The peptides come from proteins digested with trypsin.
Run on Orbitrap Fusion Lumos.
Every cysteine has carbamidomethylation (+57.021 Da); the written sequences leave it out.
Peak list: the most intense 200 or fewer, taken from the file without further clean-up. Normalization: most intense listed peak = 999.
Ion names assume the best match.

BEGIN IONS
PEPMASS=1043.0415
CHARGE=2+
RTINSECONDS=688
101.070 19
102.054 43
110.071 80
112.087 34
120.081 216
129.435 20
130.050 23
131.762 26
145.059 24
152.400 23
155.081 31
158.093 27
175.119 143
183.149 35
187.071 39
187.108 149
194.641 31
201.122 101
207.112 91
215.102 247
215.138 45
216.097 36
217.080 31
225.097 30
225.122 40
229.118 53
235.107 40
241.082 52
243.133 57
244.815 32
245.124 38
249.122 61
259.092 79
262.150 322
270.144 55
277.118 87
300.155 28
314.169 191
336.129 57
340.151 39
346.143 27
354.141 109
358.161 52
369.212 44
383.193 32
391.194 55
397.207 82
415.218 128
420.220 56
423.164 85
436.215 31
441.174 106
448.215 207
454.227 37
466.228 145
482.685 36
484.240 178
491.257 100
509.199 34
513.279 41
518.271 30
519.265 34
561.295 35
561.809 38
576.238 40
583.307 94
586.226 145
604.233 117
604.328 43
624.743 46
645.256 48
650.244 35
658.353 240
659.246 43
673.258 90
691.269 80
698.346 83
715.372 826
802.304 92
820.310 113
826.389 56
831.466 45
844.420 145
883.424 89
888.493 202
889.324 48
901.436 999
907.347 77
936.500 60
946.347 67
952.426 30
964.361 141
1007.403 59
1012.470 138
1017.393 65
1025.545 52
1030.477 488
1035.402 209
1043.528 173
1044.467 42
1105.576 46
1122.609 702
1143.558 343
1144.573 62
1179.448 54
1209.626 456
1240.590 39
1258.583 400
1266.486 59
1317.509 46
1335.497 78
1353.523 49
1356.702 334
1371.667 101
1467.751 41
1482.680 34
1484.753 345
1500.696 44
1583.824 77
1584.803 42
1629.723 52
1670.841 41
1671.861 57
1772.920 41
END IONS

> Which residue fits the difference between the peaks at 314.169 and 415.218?
Observed difference: 101.049. Matching residue: threonine (T). Residue mass: 101.048.

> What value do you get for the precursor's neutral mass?
Neutral mass = 2 × (m/z − 1.00728) = 2084.068 Da.

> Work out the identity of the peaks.
  175.12 y1
  262.15 y2
  420.22 y4
  491.26 y5
  831.47 y8
  888.49 y9
  1025.55 y10
  513.28 y10++
  1122.61 y11
  561.81 y11++
  1209.63 y12
  1356.70 y13
  1484.75 y14
  1583.82 y15
  1670.84 y16
  215.10 b2
  314.17 b3
  415.22 b4
  158.09 y1-NH3
  245.12 y2-NH3
  1105.58 y11-NH3
  1467.75 y14-NH3
  397.21 b4-H2O
  484.24 b5-H2O
  583.31 b6-H2O
  187.11 a2
  519.27 internal PHGNL
  101.07 immonium Q
  110.07 immonium H
  112.09 immonium R-NH3
  120.08 immonium F

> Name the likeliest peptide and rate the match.
* DVVTSVQFSPHGNLLASASR (99%)
Probably mixed in: SEHSYSESGASGSSFEELDLEGEGPLGESR (3+, m/z 1043.78): b2 217.08, b3 354.14, y3 391.19, b4 441.17, y4 448.22, y5 561.30, b5 604.23, y6 658.35, b6 691.27, y7 715.37, b7 820.31, y8 844.42, y9 901.44, b8 907.35, b9 964.36, y10 1030.48, b10 1035.40, y11 1143.56, b12 1179.45, y12 1258.58, b13 1266.49, b14 1353.52, y13 1371.67